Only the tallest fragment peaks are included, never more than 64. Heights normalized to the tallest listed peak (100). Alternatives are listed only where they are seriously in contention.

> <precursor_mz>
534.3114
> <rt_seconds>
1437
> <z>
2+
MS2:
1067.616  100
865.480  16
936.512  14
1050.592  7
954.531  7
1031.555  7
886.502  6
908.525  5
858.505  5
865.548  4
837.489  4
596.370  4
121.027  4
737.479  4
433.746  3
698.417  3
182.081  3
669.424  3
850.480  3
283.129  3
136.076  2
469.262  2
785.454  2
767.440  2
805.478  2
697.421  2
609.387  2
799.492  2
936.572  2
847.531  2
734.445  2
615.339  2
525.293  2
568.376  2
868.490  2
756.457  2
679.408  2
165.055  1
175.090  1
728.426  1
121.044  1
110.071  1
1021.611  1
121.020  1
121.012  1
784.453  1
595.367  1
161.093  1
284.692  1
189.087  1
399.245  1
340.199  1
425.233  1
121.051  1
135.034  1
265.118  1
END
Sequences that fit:
#1 MAQKRIHAL 99%
PTMs: none
Calculated monoisotopic mass: 1066.6070 Da
Error: +1.2 ppm
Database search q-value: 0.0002
Annotated peaks:
| m/z | ion |
|---|---|
| 110.071 | H immonium |
| 175.090 | a2 |
| 340.199 | y3 |
| 609.387 | y5 |
| 615.339 | b5 |
| 728.426 | b6 |
| 737.479 | y6 |
| 837.489 | a7 |
| 865.480 | b7 |
| 865.548 | y7 |
| 908.525 | a8 |
| 936.512 | b8 |
| 936.572 | y8 |
| 1067.616 | precursor |

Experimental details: The biological source of the sample is Homo sapiens. Recorded for this sample: material: primary tumor tissue (colon); clinical group: colorectal adenocarcinoma; extract: HLA class I peptides (W6/32 immunoprecipitation). Measurement was carried out with no protease digestion. What were the spectra measured on? Orbitrap Ascend.